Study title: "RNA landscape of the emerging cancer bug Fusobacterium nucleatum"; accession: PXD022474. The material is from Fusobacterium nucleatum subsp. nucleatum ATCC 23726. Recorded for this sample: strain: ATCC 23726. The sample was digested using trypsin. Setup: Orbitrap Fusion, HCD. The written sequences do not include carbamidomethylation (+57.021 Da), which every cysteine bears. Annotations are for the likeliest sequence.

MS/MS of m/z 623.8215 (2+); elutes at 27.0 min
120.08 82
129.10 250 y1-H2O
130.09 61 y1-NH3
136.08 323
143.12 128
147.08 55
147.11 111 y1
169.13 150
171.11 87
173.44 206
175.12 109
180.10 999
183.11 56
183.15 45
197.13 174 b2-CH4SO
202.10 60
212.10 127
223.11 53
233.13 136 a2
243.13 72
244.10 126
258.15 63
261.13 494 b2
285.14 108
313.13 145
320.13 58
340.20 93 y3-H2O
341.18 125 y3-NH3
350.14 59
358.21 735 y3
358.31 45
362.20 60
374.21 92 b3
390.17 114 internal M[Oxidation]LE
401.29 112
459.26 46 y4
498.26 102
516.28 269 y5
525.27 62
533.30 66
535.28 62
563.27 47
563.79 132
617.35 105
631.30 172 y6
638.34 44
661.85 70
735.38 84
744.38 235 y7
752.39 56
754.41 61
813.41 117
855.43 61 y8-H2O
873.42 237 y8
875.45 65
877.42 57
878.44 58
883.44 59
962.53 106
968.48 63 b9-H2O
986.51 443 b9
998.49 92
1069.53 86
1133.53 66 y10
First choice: IM[Oxidation]LELDGTPNK [0.99]
Mods: oxidation on M2 | Chemical formula: C53H91N13O19S | Calculated monoisotopic mass: 1245.6275 Da | Error: +0.8 ppm | Explained intensity: 45% | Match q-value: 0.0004 | Organism: Fusobacterium nucleatum | Measured neutral mass: 1245.628 Da